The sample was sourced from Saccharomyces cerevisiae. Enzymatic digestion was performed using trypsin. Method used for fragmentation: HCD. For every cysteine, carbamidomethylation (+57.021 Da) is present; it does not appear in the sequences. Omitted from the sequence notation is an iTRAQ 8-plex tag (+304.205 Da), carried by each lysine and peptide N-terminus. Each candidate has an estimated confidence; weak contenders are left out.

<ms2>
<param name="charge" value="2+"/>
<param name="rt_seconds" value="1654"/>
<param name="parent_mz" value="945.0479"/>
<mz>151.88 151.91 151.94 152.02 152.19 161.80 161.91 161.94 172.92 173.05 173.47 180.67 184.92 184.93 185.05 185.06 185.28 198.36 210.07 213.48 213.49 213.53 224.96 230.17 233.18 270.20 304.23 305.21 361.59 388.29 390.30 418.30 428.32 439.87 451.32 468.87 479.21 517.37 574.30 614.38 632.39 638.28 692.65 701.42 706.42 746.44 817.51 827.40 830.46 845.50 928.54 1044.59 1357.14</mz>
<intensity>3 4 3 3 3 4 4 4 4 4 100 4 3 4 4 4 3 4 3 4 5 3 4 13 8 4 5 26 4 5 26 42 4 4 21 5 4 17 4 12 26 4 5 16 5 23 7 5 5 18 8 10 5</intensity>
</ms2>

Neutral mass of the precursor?
M = (m/z − 1.00728) × 2 = 1888.081 Da.

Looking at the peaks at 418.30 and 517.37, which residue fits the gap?
The peaks are 99.07 apart, matching valine (V) with residue mass 99.07.

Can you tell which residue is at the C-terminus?
Lysine, i.e. K.

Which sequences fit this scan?
LVDNVTLESYK, probability 99%

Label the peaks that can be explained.
y1 451.32
y2 614.38
y3 701.42
y4 830.46
y6 1044.59
b1 418.30
b2 517.37
b3 632.39
b4 746.44
b5 845.50
b6-H2O 928.54
a1 390.30
a5 817.51
whole tag 305.21

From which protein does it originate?
Signal recognition particle subunit SRP72 (SRP72, P38688), residues 345 to 355.

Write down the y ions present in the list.
y1, y2, y3, y4 and y6.

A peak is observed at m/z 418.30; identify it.
At m/z 418.30: b1, corresponding to the first residue (L), charge 1+.

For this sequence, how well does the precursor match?
Since the calculated m/z is 945.0456, the error works out to +2.4 ppm.